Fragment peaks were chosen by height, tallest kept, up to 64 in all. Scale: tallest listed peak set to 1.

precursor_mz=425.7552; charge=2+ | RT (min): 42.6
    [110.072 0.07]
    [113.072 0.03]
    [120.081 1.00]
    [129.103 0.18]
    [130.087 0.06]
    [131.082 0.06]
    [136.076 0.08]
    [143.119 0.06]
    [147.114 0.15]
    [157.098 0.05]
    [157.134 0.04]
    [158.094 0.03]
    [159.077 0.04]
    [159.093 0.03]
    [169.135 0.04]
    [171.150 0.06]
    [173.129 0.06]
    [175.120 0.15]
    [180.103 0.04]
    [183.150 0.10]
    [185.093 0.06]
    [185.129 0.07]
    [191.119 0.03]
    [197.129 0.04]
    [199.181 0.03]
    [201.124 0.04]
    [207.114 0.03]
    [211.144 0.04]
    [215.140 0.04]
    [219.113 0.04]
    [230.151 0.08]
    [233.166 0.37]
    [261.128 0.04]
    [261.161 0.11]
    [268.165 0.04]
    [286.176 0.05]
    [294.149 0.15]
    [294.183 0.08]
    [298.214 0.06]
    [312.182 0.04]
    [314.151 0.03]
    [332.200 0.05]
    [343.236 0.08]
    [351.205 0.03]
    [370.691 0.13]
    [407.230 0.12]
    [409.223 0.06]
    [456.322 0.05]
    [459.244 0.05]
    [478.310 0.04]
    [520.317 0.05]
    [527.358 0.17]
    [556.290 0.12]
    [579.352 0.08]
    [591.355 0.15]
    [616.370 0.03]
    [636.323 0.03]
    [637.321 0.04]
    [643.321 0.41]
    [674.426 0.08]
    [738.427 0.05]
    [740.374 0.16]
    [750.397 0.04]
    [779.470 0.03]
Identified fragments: 147.114 y1 +K; 294.183 y2 +F; 478.310 y4 +AL; 579.352 y5 +T; 779.470 y7 +SL; 159.077 b2 +AS; 129.103 y1-H2O; 130.087 y1-NH3; 674.426 y6-H2O; 131.082 a2; 268.165 int. LTA-H2O; 286.176 int. LTA; 332.200 int. ALF; 120.081 immonium F
Candidates:
  ASLTALFK | 0.95
Modified residues: none
Formula: C40H67N9O11
Theoretical neutral mass: 849.4960 Da
Error: -0.2 ppm
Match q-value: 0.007
Order not shown by the fragments: A5-L6

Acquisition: Proteolytic enzyme: trypsin. For these spectra the fragmentation method was HCD.